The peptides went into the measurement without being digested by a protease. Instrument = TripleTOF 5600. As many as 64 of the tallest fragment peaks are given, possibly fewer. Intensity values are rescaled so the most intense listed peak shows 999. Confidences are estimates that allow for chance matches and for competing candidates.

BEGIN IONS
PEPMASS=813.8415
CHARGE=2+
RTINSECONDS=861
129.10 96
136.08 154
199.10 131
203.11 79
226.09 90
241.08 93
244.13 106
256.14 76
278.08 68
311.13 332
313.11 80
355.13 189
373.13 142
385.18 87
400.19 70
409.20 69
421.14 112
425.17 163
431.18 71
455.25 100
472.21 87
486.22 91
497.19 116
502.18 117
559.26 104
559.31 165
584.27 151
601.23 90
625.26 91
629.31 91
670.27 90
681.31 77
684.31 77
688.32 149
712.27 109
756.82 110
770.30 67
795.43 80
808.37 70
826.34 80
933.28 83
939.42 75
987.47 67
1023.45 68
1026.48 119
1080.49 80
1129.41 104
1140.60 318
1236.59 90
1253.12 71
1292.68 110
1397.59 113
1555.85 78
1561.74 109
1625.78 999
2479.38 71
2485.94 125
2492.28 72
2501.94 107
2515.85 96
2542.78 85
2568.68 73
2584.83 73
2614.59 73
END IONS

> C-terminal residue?
Glutamate, i.e. E.

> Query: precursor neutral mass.
Using (m/z − 1.00728) × 2, the mass is 1625.668 Da.

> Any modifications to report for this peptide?
No, none to report.

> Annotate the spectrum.
ion	m/z
imm Y	136.08
y2	311.13
b3-H2O	355.13
b3	373.13
int NEEV	472.21
y4	497.19
b4	502.18
b5	601.23
y5	625.26
b6-H2O	670.27
y6	712.27
y7	826.34
y8	939.42

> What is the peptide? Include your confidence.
{"ENEEVSINSQGEYE": "99%"}

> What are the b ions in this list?
b3, b4 and b5.

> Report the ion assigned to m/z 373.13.
m/z 373.13 is due to b3, that is, the first 3 residues (ENE), charge 1+.

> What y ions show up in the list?
y2, y4, y5, y6, y7 and y8.